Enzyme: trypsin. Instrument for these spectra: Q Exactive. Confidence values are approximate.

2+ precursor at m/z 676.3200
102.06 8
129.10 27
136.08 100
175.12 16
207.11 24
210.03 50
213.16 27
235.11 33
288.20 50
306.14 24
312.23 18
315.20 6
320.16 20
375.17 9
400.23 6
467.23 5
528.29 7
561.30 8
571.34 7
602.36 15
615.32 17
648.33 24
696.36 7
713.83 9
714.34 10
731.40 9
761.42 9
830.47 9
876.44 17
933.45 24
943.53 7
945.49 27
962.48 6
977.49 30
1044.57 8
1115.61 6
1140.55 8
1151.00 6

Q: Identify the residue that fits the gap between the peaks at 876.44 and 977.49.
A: Observed difference: 101.05. Matching residue: threonine (T). Residue mass: 101.05.

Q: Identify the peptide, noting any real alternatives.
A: NPYTDLSASDIR 0.90

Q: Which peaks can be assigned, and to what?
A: 136.08 immonium Y; 175.12 y1; 288.20 y2; 375.17 b3; 561.30 y5; 648.33 y6; 761.42 y7; 876.44 y8; 977.49 y9; 1140.55 y10

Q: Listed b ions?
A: b3.

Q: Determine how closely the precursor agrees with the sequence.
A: The deviation from the calculated m/z of 676.3281 is -11.9 ppm.

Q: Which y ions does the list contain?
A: y1, y2, y5, y6, y7, y8, y9 and y10.

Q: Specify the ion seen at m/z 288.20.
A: It is y2 at m/z 288.20: the last 2 residues (IR), charge 1+.